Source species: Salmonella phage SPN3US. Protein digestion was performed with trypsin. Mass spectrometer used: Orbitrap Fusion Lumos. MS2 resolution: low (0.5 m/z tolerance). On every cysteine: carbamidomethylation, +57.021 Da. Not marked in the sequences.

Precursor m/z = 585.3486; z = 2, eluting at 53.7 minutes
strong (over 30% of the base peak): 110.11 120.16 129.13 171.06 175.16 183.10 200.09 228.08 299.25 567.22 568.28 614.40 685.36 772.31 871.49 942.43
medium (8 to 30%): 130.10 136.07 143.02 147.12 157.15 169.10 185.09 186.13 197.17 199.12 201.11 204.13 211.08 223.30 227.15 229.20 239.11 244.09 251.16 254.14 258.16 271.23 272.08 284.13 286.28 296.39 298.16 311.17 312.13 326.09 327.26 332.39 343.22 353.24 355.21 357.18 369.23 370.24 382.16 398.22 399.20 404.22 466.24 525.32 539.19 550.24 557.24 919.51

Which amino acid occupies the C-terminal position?
Lysine (K).

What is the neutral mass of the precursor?
The value is 1168.683 Da, the product of (m/z − 1.00728) and 2.

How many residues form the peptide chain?
The peptide has 13 residues.

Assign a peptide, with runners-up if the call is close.
GAVAVSAPLSGIK
Match confidence: 98%
Alternatives: none

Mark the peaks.
y_1	147.12
y_4	404.22
y_6	614.40
y_7	685.36
y_7 2+	343.22
y_8	772.31
y_9	871.49
y_10	942.43
b_3	228.08
b_5	398.22
a_3	200.09
a_4	271.23
a_5	370.24
b_2 or y_1-H2O	129.13
b_4 or y_3-H2O	299.25